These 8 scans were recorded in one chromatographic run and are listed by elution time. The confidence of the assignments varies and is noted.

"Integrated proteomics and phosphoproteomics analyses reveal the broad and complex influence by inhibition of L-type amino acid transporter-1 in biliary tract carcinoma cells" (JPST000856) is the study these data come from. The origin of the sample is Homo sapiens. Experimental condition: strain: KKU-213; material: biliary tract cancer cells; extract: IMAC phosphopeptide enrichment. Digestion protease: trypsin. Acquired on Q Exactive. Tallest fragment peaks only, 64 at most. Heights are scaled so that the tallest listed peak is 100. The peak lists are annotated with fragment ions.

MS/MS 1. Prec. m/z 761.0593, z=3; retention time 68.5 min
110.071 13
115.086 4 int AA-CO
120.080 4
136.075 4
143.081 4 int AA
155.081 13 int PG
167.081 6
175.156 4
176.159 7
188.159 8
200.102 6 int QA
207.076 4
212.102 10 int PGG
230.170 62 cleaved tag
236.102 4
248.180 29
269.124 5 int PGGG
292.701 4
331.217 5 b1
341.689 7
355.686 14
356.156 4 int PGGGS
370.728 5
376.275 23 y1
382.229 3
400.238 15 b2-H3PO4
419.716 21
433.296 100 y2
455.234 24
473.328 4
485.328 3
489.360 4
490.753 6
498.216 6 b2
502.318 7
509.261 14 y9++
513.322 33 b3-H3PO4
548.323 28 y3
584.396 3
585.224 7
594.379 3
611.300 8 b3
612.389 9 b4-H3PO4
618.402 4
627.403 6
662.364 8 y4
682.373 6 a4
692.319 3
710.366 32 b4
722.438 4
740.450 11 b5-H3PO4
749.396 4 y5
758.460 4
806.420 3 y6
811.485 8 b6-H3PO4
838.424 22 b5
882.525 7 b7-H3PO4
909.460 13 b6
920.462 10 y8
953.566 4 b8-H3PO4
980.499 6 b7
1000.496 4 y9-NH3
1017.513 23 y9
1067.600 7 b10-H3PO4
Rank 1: [TMT6plex]-TS[Phospho]IVQAAAGGVPGGGSNN[Deamidated]GK[TMT6plex]
How sure: highly likely
Theoretical neutral mass: 2280.1517 Da

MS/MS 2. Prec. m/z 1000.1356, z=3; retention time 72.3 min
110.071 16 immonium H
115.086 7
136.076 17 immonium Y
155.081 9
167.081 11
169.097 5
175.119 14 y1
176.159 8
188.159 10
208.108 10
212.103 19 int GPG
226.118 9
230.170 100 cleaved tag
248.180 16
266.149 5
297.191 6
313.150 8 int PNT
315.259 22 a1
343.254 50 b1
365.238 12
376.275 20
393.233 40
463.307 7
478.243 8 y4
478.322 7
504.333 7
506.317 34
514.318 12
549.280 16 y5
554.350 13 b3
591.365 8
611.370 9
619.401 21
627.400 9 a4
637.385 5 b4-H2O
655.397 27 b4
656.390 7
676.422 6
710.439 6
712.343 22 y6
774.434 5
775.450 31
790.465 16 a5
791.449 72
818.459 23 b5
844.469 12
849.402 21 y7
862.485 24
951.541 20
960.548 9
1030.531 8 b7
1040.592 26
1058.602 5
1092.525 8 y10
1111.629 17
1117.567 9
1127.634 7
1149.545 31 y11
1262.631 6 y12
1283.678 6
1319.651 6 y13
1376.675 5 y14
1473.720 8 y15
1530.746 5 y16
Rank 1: [TMT6plex]-LPNTYPN[Deamidated]S[Phospho]SSPGPGGLGGSVHYATMAR
How sure: about even
Other contenders: [TMT6plex]-LPNTYPNSSS[Phospho]PGPGGLGGSVHYATMAR via the M+1 peak, less likely; [TMT6plex]-LPNTYPNS[Phospho]SSPGPGGLGGSVHYATMAR via the M+1 peak, less likely; [TMT6plex]-LPNTYPNSS[Phospho]SPGPGGLGGSVHYATMAR via the M+1 peak, less likely

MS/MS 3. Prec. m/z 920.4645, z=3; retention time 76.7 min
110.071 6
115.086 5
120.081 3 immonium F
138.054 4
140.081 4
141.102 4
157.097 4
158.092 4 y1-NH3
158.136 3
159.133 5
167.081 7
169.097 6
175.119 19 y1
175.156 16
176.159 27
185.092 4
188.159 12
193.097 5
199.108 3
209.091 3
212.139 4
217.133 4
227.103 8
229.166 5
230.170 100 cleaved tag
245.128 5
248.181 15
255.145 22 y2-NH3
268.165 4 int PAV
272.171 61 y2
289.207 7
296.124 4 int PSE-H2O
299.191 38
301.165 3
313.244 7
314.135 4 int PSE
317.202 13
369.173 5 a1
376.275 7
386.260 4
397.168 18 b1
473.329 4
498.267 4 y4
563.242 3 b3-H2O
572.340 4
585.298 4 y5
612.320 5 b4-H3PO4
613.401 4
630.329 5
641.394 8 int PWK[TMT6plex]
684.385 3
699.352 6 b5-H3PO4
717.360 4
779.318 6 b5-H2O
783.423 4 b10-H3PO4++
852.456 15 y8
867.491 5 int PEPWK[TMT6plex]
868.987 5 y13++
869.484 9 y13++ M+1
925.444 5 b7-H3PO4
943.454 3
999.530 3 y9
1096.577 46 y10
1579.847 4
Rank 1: [TMT6plex]-S[Phospho]PSESPEPWK[TMT6plex]PFPAVSPEPR
How sure: about even
Other contenders: [TMT6plex]-SPSES[Phospho]PEPWK[TMT6plex]PFPAVSPEPR, about even
The site of the modification is ambiguous.

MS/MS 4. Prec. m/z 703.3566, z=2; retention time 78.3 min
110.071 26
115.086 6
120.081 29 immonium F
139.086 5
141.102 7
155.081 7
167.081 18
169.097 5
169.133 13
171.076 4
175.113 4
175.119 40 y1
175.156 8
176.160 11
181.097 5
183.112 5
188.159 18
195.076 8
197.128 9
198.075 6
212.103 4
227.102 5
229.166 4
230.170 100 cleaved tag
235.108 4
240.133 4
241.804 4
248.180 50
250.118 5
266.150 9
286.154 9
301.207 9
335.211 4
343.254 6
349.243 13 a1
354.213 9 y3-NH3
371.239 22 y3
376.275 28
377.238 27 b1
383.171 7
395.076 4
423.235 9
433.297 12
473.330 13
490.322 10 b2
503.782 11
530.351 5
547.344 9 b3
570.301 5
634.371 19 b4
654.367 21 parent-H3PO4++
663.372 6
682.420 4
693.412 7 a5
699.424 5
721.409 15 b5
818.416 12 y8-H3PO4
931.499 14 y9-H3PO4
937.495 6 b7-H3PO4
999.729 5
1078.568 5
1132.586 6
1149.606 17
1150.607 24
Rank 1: [TMT6plex]-FLGSSFS[Phospho]PVR
How sure: highly likely
Theoretical neutral mass: 1404.7006 Da

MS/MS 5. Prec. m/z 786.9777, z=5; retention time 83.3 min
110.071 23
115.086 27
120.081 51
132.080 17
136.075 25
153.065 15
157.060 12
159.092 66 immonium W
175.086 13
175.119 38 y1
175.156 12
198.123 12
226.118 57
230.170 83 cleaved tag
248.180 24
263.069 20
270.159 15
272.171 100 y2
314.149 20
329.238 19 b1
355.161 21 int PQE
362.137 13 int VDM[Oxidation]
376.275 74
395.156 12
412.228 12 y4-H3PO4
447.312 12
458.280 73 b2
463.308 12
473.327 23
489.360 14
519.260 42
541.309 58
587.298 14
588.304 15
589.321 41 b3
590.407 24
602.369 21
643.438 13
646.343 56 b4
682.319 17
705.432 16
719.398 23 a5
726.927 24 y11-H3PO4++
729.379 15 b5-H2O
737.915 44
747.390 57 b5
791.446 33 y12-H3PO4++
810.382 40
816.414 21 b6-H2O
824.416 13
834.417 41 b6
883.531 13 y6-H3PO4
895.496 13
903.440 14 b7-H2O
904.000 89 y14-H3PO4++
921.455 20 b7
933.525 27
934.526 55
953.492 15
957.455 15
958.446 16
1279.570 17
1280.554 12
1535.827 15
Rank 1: [TMT6plex]-VEMGTSSQNDVDM[Oxidation]SWIPQETLNQINK[TMT6plex]AS[Phospho]PR via the M+1 peak
How sure: highly likely
Theoretical neutral mass: 3928.8742 Da

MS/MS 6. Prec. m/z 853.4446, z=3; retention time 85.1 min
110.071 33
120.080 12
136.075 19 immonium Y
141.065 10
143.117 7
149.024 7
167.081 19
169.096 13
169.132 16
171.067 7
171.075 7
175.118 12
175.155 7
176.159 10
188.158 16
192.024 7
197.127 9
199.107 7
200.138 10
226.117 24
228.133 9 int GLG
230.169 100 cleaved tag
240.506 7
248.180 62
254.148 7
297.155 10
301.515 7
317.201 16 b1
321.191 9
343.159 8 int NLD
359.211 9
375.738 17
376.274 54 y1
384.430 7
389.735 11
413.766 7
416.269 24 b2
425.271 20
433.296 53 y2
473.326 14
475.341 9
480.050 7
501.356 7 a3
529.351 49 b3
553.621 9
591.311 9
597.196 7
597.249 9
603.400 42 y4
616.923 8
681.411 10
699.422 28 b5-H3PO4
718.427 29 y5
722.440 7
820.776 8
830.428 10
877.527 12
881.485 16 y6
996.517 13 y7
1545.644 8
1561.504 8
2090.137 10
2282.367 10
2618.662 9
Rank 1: [TMT6plex]-SVLTS[Phospho]PVANGVNLDYDGLGK[TMT6plex] via the M+1 peak
How sure: about even
Other contenders: [TMT6plex]-SVLT[Phospho]SPVAN[Deamidated]GVNLDYDGLGK[TMT6plex], less likely; [TMT6plex]-SVLT[Phospho]SPVANGVNLDYDGLGK[TMT6plex] via the M+1 peak, less likely

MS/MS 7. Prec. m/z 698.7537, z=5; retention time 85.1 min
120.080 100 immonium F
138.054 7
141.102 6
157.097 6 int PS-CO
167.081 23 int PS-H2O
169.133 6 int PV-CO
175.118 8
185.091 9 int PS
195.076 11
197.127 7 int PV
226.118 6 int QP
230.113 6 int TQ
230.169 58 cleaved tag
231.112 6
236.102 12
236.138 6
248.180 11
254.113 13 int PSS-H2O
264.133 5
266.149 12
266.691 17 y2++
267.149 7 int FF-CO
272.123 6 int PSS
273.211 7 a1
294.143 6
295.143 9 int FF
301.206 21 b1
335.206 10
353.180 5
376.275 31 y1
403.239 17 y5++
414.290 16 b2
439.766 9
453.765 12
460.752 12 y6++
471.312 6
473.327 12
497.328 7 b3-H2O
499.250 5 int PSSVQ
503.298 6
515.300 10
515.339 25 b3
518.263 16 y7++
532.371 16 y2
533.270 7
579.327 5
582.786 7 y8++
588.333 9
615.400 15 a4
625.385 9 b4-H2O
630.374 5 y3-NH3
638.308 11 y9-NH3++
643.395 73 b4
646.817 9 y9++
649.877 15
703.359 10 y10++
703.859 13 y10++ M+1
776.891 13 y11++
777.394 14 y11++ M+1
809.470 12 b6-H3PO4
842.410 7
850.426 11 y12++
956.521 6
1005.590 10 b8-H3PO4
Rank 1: [TMT6plex]-ALTQPS[Phospho]PVSTPSSVQFFLQEDDSADRK[TMT6plex] via the M+1 peak
How sure: highly likely
Theoretical neutral mass: 3487.7278 Da

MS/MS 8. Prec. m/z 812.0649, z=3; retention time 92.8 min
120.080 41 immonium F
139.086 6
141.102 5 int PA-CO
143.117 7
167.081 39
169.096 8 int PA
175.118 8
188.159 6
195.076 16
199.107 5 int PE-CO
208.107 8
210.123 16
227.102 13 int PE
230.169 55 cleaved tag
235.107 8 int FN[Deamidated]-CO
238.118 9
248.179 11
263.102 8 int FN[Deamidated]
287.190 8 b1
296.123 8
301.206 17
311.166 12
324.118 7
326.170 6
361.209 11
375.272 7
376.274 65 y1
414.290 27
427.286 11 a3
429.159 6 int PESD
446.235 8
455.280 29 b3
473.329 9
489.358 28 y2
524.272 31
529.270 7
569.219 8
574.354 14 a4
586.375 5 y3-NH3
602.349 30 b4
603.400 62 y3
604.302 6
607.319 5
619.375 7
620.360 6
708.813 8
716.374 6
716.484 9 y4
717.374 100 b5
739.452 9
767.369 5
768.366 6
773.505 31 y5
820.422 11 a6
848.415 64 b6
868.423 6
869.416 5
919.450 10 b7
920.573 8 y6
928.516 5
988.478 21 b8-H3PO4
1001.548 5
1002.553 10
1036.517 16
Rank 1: [TMT6plex]-GPAFN[Deamidated]MAS[Phospho]PESDFGINLK[TMT6plex]
How sure: highly likely
Theoretical neutral mass: 2433.1693 Da